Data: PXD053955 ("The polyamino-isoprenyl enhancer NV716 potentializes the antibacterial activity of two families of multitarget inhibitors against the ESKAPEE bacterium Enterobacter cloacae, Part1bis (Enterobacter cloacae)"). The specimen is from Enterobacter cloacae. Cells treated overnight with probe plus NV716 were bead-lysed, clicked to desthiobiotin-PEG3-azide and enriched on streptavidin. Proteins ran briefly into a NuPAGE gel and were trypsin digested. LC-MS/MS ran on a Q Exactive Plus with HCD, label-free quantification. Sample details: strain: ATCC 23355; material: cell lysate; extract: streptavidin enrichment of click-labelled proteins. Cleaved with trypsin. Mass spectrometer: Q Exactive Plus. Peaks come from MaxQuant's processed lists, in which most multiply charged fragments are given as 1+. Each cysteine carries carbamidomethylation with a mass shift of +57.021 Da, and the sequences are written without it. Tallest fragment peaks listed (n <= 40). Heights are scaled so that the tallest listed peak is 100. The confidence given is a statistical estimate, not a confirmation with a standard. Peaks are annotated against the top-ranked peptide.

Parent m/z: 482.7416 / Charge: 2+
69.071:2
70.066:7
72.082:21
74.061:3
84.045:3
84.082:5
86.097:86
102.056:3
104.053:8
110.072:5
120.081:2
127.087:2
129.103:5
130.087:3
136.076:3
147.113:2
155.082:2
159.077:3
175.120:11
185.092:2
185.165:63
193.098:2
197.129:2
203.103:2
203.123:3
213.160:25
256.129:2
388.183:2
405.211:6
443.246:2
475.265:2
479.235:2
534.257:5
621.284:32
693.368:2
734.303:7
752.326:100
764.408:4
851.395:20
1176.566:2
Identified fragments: 72.08 immonium V, 74.06 immonium T, 84.05 immonium E-H2O, 86.10 immonium L/I, 102.06 immonium E, 104.05 immonium M, 175.12 y1, 185.17 a2, 213.16 b2, 388.18 y3-NH3, 405.21 y3, 534.26 y4, 621.28 y5, 752.33 y6, 851.40 y7
First choice: IVMSETER - 0.99
Theoretical neutral mass: 963.4695 Da
Matched intensity: 84%
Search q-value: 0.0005
Organism: Enterobacter cloacae
Measured neutral mass: 963.469 Da
Stretches of unproven order: T6-E7